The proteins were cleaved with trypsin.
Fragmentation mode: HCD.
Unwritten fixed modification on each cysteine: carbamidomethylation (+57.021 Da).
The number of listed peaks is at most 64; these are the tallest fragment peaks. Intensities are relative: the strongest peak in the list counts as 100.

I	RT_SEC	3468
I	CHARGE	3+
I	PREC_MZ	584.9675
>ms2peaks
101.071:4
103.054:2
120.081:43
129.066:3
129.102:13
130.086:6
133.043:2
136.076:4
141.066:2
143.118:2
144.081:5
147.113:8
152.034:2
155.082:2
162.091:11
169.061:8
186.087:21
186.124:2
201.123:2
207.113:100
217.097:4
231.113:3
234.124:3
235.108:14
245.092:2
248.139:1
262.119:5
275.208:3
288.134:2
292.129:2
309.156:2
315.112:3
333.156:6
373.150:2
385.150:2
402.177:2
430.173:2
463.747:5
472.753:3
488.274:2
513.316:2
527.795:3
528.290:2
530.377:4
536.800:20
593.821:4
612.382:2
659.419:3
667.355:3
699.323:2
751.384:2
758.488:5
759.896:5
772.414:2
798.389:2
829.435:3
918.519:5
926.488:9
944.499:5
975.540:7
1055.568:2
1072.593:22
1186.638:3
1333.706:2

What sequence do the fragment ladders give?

For the precursor at m/z 584.9675 in charge state 3+, the neutral mass is 1751.881 Da.

y series, C-terminal end first, starting from the mass of water plus a proton (19.018):
y1 147.113: +128.095 = K
y2 275.208: +128.095 = K
y4 530.377: +255.169 = possibly R + V (order not shown)
y5 659.419: +129.042 = E
y6 758.488: +99.069 = V
y7 918.519: +160.031 = C(+57.02)
y8 975.540: +57.021 = G
y9 1072.593: +97.053 = P
y10 1186.638: +114.045 = N
y11 1333.706: +147.068 = F
From the end of the y ladder to the whole peptide (MH+): 419.18 = a gap that this step does not resolve

b series, read from the N-terminus, beginning at a proton (1.007):
b2 235.108: +234.101 = possibly A + Y, or F + S, or H + P (order not shown)
b3 292.129: +57.021 = G

Joining the ladders at b 292.129 and y 1333.706: 128.06 = Q

Together the steps give [gap 234.101]GQFNPGCVE[gap 255.169]KK, with each open stretch written as its mass.

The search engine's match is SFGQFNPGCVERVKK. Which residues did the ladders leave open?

234.101 = SF (calculated 234.100)
255.169 = RV (calculated 255.170)
The peptide's calculated mass is 1751.878 Da.

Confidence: very high
Interpreted peaks:
101.071 Imm-Q
120.081 Imm-F
129.102 y1-H2O
130.086 y1-NH3
133.043 Imm-C(cam)
147.113 y1
155.082 int PG
186.087 int GQ
207.113 a2
217.097 b2-H2O
234.124 int FN-CO
235.108 b2
262.119 int FN
275.208 y2
292.129 b3
315.112 int PGC
333.156 int FGQ
402.177 b4-H2O
488.274 y8++
513.316 int ERVK
527.795 y9-H2O++
528.290 y9-NH3++
530.377 y4
536.800 y9++
593.821 y10++
659.419 y5
667.355 y11++
699.323 int PGCVER
751.384 y13-NH3++
758.488 y6
759.896 y13++
918.519 y7
975.540 y8
1055.568 y9-NH3
1072.593 y9
1186.638 y10
1333.706 y11